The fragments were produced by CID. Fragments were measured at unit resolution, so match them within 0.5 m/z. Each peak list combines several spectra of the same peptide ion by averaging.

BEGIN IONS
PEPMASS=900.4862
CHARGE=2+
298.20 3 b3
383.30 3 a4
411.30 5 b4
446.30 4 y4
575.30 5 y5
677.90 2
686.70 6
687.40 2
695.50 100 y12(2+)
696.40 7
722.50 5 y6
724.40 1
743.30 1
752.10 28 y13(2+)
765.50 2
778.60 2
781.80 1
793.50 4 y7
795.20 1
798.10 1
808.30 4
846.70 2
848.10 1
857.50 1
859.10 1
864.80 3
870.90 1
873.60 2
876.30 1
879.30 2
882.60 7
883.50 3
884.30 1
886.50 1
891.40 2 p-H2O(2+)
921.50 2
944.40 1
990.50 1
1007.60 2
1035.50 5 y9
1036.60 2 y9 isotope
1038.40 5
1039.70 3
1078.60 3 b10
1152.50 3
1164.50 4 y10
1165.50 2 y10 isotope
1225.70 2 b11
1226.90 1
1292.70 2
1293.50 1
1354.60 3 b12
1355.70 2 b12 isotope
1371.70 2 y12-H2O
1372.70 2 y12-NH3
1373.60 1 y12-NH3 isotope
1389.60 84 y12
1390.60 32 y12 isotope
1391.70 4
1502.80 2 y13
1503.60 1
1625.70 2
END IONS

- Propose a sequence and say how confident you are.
  LAIIPQENQAFEGTIR
ID confidence: very strong, 99%

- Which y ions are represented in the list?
  y4, y5, y6, y7, y9, y10, y12 and y13.

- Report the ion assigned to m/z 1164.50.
  m/z 1164.50 = y10; the last 10 residues (ENQAFEGTIR), charge 1+.

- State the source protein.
  ATP-binding cassette transporter abc2 (abc2, Q10185), residues 1316 to 1331.